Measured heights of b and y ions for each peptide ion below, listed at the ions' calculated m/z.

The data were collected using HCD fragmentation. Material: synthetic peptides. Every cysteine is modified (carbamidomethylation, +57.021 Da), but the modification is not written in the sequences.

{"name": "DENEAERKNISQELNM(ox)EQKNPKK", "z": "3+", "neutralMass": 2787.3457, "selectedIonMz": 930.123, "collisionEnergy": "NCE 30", "msms": [[147.113,20,"y1+"],[245.077,30,"b2+"],[275.208,20,"y2+"],[359.120,20,"b3+"],[372.261,100,"y3+"],[486.303,40,"y4+"],[488.162,20,"b4+"],[543.744,20,"b9++"],[566.793,10,"y9++"],[600.286,20,"b10++"],[614.398,10,"y5+"],[623.335,20,"y10++"],[687.856,10,"y11++"],[707.831,10,"b12++"],[742.457,20,"y6+"],[772.353,50,"b13++"],[795.401,20,"y13++"],[828.895,30,"b14++"],[871.500,20,"y7+"],[972.438,20,"b8+"],[1023.955,10,"b17++"],[1051.063,10,"y17++"],[1087.985,20,"b18++"],[1132.578,30,"y9+"],[1152.032,20,"b19++"],[1209.053,40,"b20++"]]}

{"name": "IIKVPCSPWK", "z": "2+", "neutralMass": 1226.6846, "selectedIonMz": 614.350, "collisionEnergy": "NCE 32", "msms": [[147.113,3,"y1+"],[227.175,10,"b2+"],[333.192,1,"y2+"],[355.270,6,"b3+"],[387.684,6,"y6++"],[430.245,12,"y3+"],[454.339,20,"b4+"],[501.266,17,"y8++"],[517.277,7,"y4+"],[557.807,4,"y9++"],[677.308,4,"y5+"],[774.360,100,"y6+"],[873.429,28,"y7+"],[1001.524,27,"y8+"],[1114.608,2,"y9+"]]}

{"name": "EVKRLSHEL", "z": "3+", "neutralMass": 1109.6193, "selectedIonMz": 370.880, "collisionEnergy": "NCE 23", "msms": [[132.102,24,"y1+"],[261.145,2,"y2+"],[377.714,14,"y6++"],[425.748,35,"b7++"],[441.761,22,"y7++"],[485.235,2,"y4+"],[490.270,100,"b8++"],[598.320,1,"y5+"]]}

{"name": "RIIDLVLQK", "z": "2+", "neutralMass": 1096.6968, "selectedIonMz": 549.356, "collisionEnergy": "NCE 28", "msms": [[147.113,29,"y1+"],[275.171,22,"y2+"],[355.732,7,"b6++"],[383.277,3,"b3+"],[388.255,22,"y3+"],[412.274,6,"b7++"],[487.324,3,"y4+"],[498.303,36,"b4+"],[600.408,20,"y5+"],[611.388,29,"b5+"],[710.456,100,"b6+"],[715.435,2,"y6+"],[823.540,96,"b7+"],[828.519,1,"y7+"],[941.603,3,"y8+"],[951.599,58,"b8+"]]}

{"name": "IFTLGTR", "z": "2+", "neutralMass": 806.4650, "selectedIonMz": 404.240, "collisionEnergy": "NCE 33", "msms": [[175.119,29,"y1+"],[261.160,9,"b2+"],[276.167,3,"y2+"],[333.188,19,"y3+"],[362.207,2,"b3+"],[446.272,23,"y4+"],[547.320,100,"y5+"],[694.388,45,"y6+"]]}

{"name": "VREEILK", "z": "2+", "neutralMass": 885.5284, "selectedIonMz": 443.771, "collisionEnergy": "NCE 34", "msms": [[147.113,52,"y1+"],[256.177,4,"b2+"],[257.635,4,"b4++"],[260.197,17,"y2+"],[373.281,2,"y3+"],[385.219,4,"b3+"],[514.262,100,"b4+"],[627.346,81,"b5+"],[631.366,2,"y5+"],[740.430,31,"b6+"]]}

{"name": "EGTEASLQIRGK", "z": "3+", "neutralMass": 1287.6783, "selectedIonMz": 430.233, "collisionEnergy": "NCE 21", "msms": [[187.071,2,"b2+"],[237.163,2,"y4++"],[301.193,5,"y5++"],[357.735,11,"y6++"],[360.235,1,"y3+"],[401.251,68,"y7++"],[436.769,100,"y8++"],[473.319,5,"y4+"],[501.291,37,"y9++"],[551.814,15,"y10++"],[580.325,9,"y11++"],[601.378,7,"y5+"],[714.462,1,"y6+"]]}

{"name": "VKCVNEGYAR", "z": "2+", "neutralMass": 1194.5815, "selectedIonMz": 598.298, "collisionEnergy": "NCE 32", "msms": [[175.119,4,"y1+"],[228.171,13,"b2+"],[246.156,2,"y2+"],[388.201,12,"b3+"],[409.219,1,"y3+"],[466.241,11,"y4+"],[484.716,3,"y8++"],[487.270,2,"b4+"],[548.764,39,"y9++"],[595.283,6,"y5+"],[709.326,25,"y6+"],[808.395,26,"y7+"],[950.440,1,"b8+"],[968.425,100,"y8+"],[1096.520,2,"y9+"]]}

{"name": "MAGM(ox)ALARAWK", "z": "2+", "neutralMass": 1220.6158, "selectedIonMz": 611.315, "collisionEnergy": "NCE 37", "msms": [[147.113,43,"y1+"],[203.085,43,"b2+"],[260.106,64,"b3+"],[333.192,14,"y2+"],[404.229,7,"y3+"],[545.795,7,"y10++"],[560.330,14,"y4+"],[631.367,50,"y5+"],[744.452,57,"y6+"],[815.489,100,"y7+"],[1019.545,14,"y9+"]]}